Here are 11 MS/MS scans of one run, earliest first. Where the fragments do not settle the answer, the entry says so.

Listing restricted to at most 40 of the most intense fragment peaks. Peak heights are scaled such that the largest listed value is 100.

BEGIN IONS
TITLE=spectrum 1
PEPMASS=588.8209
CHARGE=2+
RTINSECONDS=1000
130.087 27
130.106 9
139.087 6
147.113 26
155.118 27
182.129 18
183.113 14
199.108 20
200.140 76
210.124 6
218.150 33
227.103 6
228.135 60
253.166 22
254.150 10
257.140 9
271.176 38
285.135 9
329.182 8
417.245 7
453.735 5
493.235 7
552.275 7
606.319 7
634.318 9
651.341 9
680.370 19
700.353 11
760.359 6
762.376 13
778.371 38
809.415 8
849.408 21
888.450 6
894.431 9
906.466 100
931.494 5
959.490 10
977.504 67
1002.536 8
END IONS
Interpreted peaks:
906.466	y8
200.140	b2
977.504	y9
271.176	b3
218.150	y2
130.087	y1-NH3
147.113	y1
253.166	b3-H2O
182.129	b2-H2O
183.113	b2-NH3
959.490	b9
254.150	b3-NH3
329.182	y3-NH3
809.415	y7
417.245	y4
888.450	y8-H2O
453.735	y8^2
931.494	a9
Peptide call: AKAPELQAQAK and a sodium ion in place of a proton (+21.982 Da), position not fixed by the fragments [probable, 90%]
From protein: Apolipoprotein A-II (APOA2, A0A9L0R4P3)

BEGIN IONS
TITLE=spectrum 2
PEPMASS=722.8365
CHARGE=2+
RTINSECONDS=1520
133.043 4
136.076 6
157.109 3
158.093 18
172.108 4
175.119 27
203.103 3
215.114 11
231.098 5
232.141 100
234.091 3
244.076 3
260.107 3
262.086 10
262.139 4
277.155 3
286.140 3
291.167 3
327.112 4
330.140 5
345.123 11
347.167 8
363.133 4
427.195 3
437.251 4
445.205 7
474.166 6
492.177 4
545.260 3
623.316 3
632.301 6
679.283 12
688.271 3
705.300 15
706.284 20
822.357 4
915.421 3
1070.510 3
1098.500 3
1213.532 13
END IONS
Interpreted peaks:
232.141	y2
175.119	y1
158.093	y1-NH3
1213.532	b9
215.114	y2-NH3
347.167	y3
136.076	imm Y
330.140	y3-NH3
822.357	b6
133.043	imm C(cam)
277.155	internal-YL
915.421	y7
1070.510	a8
1098.500	b8
286.140	internal-LN(+0.98)G
157.109	y1-H2O
623.316	y5
260.107	b2
Peptide call: VC(+57.02)NRYEYLN(+0.98)GR [confident, 99%]
Modifications: carbamidomethylation on C2 and deamidation on N9
Chemical formula: C61H93N19O20S
Theoretical neutral mass: 1443.6565 Da
From protein: Plasminogen (PLG, P80010)
Order taken from the database: V1-C2, N3-R4, Y5-E6, Y7-L8

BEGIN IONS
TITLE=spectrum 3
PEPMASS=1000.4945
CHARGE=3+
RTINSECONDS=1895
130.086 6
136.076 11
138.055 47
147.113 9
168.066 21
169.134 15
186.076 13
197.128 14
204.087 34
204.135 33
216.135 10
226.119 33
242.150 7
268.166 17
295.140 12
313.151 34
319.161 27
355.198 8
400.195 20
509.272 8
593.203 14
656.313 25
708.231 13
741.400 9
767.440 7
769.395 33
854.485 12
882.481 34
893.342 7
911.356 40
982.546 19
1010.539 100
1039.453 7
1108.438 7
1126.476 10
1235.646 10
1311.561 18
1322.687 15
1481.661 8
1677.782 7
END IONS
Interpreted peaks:
1010.539	b8
911.356	y8
882.481	b7
313.151	internal-PQS
226.119	internal-QP
204.135	y2
769.395	b6
319.161	y3
656.313	b5
400.195	b3
982.546	a8
1311.561	y12
268.166	internal-PVA
1322.687	b11
169.134	internal-PV-CO
593.203	internal-PGC(+57.02)YD
197.128	internal-PV
708.231	internal-PGC(+57.02)YDN(+0.98)
854.485	a7
295.140	internal-PQS-H2O
136.076	imm Y
1235.646	b10
1126.476	y10
216.135	internal-SK
147.113	y1
741.400	a6
509.272	internal-PQSPV
355.198	internal-SPVA
1481.661	y14
1677.782	y16
893.342	y8-H2O
242.150	internal-QI
1039.453	y9
130.086	y1-NH3
Peptide call: RQDQQIIQPQSPVAVGQSKPGC(+57.02)YDN(+0.98)GK [confident, 99%]
Modifications: carbamidomethylation on C22 and deamidation on N25
Chemical formula: C126H203N39O44S
Theoretical neutral mass: 2998.4567 Da
From protein: Fibronectin (FN1, Q28377)
Order taken from the database: R1-D3, P9-Q10, P12-V13, A14-V15, G16-Q17, P20-D24

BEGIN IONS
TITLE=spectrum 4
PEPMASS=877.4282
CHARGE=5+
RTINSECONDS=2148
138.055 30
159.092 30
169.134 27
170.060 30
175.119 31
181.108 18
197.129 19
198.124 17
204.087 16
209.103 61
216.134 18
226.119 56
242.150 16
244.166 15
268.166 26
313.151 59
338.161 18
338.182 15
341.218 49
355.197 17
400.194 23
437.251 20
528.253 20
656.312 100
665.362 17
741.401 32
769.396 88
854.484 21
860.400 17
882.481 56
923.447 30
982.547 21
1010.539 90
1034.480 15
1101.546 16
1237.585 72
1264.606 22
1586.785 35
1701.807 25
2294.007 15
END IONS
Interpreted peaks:
656.312	b5
1010.539	b8
769.396	b6
313.151	internal-PQS
882.481	b7
226.119	internal-QP
1586.785	y12
741.401	a6
175.119	y1
159.092	imm W
169.134	internal-PV-CO
268.166	internal-PVA
1701.807	y13
400.194	b3
1264.606	y9
854.484	a7
982.547	a8
528.253	b4
197.129	internal-PV
216.134	internal-SK
355.197	internal-SPVA
860.400	y6
198.124	internal-QP-CO
242.150	internal-QI
1101.546	y8
2294.007	y18
Peptide call: RQDQQIIQPQSPVAVGQSKPGC(+57.02)YDN(+0.98)GKHYQINQQWER at M+1 [probable, 90%]
Modifications: carbamidomethylation on C22 and deamidation on N25
Chemical formula: C188H289N59O61S
Theoretical neutral mass: 4381.1047 Da
From protein: Fibronectin (FN1, Q28377)
Order taken from the database: R1-D3, P9-K19, P20-D24, G26-H28, Q30-I31, N32-E36

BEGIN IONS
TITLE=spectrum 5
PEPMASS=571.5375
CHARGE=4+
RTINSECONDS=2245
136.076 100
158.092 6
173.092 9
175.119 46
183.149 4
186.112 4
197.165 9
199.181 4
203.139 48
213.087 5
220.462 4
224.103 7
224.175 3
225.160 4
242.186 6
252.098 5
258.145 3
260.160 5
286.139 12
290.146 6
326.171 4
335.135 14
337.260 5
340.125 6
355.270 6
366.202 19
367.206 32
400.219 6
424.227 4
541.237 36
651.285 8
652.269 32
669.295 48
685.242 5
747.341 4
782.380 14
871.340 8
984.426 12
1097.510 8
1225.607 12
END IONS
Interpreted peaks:
136.076	imm Y
669.295	y6
175.119	y1
541.237	y5
652.269	y6-NH3
782.380	y7
1225.607	b11
651.285	y6-H2O
290.146	y2
355.270	b3
242.186	b2
158.092	y1-NH3
340.125	internal-HSD
213.087	internal-PD
337.260	b3-H2O
252.098	internal-N(-17.03)GP
225.160	b2-NH3
224.175	b2-H2O
Peptide call: KLISVDTEHSDIYLQN(-17.03)GPDR [unlikely, 35%]

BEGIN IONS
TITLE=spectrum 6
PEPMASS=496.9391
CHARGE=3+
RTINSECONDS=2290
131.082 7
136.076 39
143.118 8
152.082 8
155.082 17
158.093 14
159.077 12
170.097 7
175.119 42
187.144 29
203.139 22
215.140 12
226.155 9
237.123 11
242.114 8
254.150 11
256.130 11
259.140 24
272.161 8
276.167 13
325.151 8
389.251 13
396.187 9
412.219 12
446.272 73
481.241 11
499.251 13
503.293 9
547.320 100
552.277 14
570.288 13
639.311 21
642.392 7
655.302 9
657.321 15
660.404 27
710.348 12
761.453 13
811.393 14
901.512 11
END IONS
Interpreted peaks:
547.320	y5
446.272	y4
175.119	y1
187.144	internal-TL-CO
660.404	y6
259.140	y2-NH3
639.311	b7-H2O
155.082	internal-PG
657.321	b7
158.093	y1-NH3
552.277	b6-H2O
811.393	b9-H2O
761.453	y7
389.251	y3
276.167	y2
499.251	b5
570.288	b6
412.219	b4
215.140	internal-TL
159.077	internal-GT
710.348	b8-H2O
481.241	b5-H2O
256.130	internal-PGT
901.512	y9-H2O
254.150	b2
226.155	a2
272.161	internal-LTG
131.082	internal-GT-CO
642.392	y6-H2O
Peptide call: (+57.02)-VPGTSASATLTGLTR [likely, 75%]

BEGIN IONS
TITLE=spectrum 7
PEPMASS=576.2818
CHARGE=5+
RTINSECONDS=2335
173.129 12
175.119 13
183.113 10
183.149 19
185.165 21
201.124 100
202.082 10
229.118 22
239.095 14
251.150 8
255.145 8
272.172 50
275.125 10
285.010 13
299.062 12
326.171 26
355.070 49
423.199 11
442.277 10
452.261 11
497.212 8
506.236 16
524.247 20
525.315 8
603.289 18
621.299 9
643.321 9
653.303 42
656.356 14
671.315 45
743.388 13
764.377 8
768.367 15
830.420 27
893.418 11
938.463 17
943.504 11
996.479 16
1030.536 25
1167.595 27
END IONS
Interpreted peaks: nothing assigned
Peptide call: no reliable match

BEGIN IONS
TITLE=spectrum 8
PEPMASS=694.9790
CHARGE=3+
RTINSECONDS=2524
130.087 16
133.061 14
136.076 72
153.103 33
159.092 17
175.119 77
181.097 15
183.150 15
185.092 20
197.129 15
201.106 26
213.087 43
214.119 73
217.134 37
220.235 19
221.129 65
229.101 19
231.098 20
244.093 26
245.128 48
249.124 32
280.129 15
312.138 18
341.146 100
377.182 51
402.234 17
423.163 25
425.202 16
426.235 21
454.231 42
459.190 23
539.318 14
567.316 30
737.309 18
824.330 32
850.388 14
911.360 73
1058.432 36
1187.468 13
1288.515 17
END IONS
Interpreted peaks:
341.146	internal-PDQ
175.119	y1
911.360	y8
454.231	b4
1058.432	y9
824.330	y7
567.316	b5
459.190	internal-PMTE
426.235	a4
1288.515	y11
183.150	a2
539.318	a5
1187.468	y10
Peptide call: LPDQLPMTEFSEGD(-18.01)NHDR [unlikely, 15%]; or LPDQLPMTEFSEGDNHD(-18.01)R [unlikely, 15%]; or LPDQLPMTEFSE(-18.01)GDNHDR [unlikely, 10%]
Positional isomers that this scan does not fully resolve.

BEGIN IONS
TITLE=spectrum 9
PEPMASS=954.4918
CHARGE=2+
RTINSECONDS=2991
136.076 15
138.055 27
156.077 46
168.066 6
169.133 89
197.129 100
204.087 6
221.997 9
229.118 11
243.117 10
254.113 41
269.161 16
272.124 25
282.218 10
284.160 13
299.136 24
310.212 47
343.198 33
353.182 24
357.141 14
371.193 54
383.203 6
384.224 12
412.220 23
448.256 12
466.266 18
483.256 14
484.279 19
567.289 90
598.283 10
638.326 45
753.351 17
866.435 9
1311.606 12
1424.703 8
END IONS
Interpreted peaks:
197.129	internal-PV
567.289	y5
169.133	internal-PV-CO
371.193	b4
310.212	internal-PVI
156.077	y1
638.326	y6
254.113	b3-H2O
343.198	a4
272.124	b3
299.136	internal-PSN
353.182	b4-H2O
412.220	internal-PSNL
484.279	b5
466.266	b5-H2O
753.351	y7
269.161	y2
284.160	internal-SPV
1311.606	y13
229.118	internal-ID
866.435	y8
1424.703	y14
383.203	y3
Peptide call: SSPVIIDASTAIDAPSNLH [confident, 99%]
Modifications: none
Chemical formula: C82H134N22O30
Theoretical neutral mass: 1906.9636 Da
From protein: Fibronectin (FN1, Q28377)
Order taken from the database: S1-P3, D7-A11, P15-S16

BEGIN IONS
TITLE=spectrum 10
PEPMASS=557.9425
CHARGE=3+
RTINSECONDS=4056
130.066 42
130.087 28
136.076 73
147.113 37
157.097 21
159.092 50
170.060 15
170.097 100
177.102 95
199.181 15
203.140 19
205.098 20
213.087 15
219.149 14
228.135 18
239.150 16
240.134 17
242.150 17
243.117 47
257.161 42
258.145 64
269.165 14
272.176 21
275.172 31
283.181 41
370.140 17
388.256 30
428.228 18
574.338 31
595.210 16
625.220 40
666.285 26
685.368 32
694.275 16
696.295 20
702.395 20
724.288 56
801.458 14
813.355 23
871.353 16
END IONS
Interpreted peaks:
177.102	a2
258.145	y2-NH3
724.288	b7
159.092	imm W
257.161	y2-H2O
625.220	b6
147.113	y1
685.368	y5-NH3
574.338	y4
275.172	y2
388.256	y3
130.087	y1-NH3
696.295	a7
205.098	b2
702.395	y5
428.228	internal-QWL
228.135	internal-VQ
242.150	internal-LQ
871.353	b8
801.458	y6
Peptide call: GFSPPDVFVQWLQK and an aluminium ion in place of three protons (+23.958 Da), position not fixed by the fragments [probable, 90%]
From protein: Ig mu chain C region (IGHM, A0A3Q2H908)

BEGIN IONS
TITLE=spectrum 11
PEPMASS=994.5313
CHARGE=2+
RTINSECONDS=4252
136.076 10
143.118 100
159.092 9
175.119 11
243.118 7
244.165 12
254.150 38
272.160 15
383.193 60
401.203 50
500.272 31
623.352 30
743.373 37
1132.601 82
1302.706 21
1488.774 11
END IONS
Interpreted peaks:
143.118	a1
1132.601	y10
383.193	b3-H2O
401.203	b3
254.150	b2-H2O
743.373	b6
500.272	b4
623.352	y5
1302.706	y12
272.160	b2
244.165	a2
175.119	y1
1488.774	y13
159.092	imm W
Peptide call: (+57.02)-ITEVWGIPSPIDTVFTR [likely, 75%]

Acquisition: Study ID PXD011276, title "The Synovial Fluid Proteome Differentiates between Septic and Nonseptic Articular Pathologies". The sample was taken from Equus caballus. The protease here was trypsin. Instrument for these spectra: Q Exactive.